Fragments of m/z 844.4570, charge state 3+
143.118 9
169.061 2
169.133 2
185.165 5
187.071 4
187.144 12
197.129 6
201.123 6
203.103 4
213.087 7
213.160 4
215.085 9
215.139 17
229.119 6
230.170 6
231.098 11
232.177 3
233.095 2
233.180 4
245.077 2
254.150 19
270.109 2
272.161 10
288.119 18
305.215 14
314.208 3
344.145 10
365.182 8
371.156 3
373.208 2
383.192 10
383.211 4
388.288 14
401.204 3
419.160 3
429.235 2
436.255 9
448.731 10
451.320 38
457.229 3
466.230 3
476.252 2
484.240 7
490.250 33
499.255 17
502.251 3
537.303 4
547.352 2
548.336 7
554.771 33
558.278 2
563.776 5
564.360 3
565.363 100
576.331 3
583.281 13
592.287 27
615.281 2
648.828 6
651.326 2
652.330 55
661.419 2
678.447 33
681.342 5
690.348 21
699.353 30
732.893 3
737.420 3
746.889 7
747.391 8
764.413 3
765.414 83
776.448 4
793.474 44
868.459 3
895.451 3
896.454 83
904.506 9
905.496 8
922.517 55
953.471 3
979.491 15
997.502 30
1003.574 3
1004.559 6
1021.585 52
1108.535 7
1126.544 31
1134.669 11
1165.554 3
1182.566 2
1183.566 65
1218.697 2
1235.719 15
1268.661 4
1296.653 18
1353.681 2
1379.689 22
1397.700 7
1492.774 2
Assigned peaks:
y1	451.320
y2	565.363
y3	678.447
y4	793.474
y5	922.517
y6	1021.585
y7	1134.669
y8	1235.719
b1	436.255
b2	537.303
b3	652.330
b4	765.414
b5	896.454
b6	997.502
b7	1126.544
b8	1183.566
b9	1296.653
b10	1397.700
y2-H2O	547.352
y2-NH3	548.336
y3-NH3	661.419
y4-NH3	776.448
y5-H2O	904.506
y5-NH3	905.496
y6-H2O	1003.574
y6-NH3	1004.559
y8-NH3	1218.697
b6-H2O	979.491
b7-H2O	1108.535
b8-H2O	1165.554
b10-H2O	1379.689
b11-H2O	1492.774
a4	737.420
a5	868.459
a9	1268.661
internal EG-H2O	169.061
internal IV-CO	185.165
internal EG	187.071
internal IT-CO	187.144
internal IT-H2O	197.129
internal DI-CO	201.123
internal TE-CO	203.103
internal TE-H2O	213.087
internal IV	213.160
internal MT-H2O	215.085
internal IT	215.139
internal DI	229.119
internal TE	231.098
internal MT	233.095
internal ED	245.077
internal GIT-H2O	254.150
internal TEG-H2O	270.109
internal GIT	272.161
internal TEG	288.119
internal TIV	314.208
internal VED	344.145
internal TEGI	401.204
internal MTEG	419.160
internal IVED	457.229
intact tag	305.215
Best hit: (tmtpro)-MTDIMTEGITIVEDINK(tmtpro), probability 99%
Mods: a TMTpro tag on the N-terminus and a TMTpro tag on K17; Molecular formula: C97[13C]14H189N21[15N]4O36S2; Theoretical neutral mass: 2530.3520 Da; Bonds covered: 16 of 16; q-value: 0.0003; Protein match: Syntaxin-binding protein 1 (Stxbp1, O08599); Order not fixed by the main ion series: none

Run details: The sample was sourced from Mus musculus. Sample conditions: extract: streptavidin-enriched biotinylated proteins; fraction: fraction 7. Proteolytic enzyme: trypsin. Method used for fragmentation: HCD.